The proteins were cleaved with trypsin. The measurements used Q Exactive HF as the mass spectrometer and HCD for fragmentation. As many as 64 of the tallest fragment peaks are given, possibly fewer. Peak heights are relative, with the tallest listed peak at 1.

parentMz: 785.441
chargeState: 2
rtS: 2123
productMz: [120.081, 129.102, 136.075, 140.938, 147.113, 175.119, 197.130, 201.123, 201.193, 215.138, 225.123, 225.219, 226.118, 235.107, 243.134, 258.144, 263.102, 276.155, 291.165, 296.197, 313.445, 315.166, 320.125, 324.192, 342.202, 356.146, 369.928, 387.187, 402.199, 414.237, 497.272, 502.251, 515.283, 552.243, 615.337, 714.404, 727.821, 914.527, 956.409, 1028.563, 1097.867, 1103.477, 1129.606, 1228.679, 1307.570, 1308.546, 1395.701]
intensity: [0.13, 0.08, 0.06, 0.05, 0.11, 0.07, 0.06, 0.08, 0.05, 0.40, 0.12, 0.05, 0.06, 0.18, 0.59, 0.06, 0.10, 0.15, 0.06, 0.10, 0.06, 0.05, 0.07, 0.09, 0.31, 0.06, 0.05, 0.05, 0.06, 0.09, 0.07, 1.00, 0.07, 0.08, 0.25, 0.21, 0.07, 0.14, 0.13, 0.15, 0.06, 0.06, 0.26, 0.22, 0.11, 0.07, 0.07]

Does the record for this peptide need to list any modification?
No modification to report.

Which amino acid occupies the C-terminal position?
Lysine, symbol K.

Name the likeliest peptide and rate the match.
ELVVTNSIVLPEEK
Probability correct: 0.99
Other candidates: n/a

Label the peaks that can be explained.
y(1) 147.113, y(2) 276.155, y(4) 502.251, y(5) 615.337, y(6) 714.404, y(8) 914.527, y(9) 1028.563, y(10) 1129.606, y(11) 1228.679, b(2) 243.134, b(3) 342.202, y(1)-H2O 129.102, y(2)-H2O 258.144, y(3)-H2O 387.187, b(2)-H2O 225.123, b(3)-H2O 324.192, a(2) 215.138, VT internal 201.123, VTN internal 315.166, PEE internal 356.146, VTNS internal 402.199, VVTN internal 414.237

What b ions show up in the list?
b2 and b3.

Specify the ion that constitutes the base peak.
The peak at m/z 502.251 comes from y(4), that is, the last 4 residues (PEEK), charge 1+.

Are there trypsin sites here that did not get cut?
None were missed.